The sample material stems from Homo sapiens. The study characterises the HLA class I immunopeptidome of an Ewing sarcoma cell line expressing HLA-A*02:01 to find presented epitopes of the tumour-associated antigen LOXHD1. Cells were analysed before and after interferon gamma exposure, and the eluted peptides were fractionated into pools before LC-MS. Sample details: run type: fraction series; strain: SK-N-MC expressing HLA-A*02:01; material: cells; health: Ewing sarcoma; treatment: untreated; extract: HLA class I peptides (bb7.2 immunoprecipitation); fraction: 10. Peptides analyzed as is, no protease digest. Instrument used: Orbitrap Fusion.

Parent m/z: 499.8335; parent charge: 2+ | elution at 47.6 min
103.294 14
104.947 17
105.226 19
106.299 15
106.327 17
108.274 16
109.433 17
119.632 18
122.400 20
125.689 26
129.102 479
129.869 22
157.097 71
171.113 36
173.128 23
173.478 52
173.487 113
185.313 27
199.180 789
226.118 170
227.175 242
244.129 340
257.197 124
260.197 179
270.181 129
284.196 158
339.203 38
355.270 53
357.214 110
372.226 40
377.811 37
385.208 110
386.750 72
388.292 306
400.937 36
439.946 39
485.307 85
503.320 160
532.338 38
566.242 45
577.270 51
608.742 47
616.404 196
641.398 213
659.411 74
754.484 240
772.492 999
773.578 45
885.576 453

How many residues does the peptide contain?
A total of 9 residues.

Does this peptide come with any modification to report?
None.

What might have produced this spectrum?
ILGVIDKKL, confident

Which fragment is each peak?
y7 (772.492); a2 (199.180); internal GV-CO (129.102); y8 (885.576); internal DK (244.129); y3 (388.292); b2 (227.175); y7-H2O (754.484); y5 (616.404); y2 (260.197); y4 (503.320); b3 (284.196); internal LGV (270.181); internal KK (257.197); internal GVID (385.208); internal IDK (357.214); y4-H2O (485.307); y7 2+ (386.750); internal GV (157.097); internal DKK (372.226); internal LG (171.113)

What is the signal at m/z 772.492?
At m/z 772.492: y7, corresponding to the last 7 residues (GVIDKKL), charge 1+.

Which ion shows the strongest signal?
The ion at m/z 772.492 is y7, corresponding to the last 7 residues (GVIDKKL), charge 1+.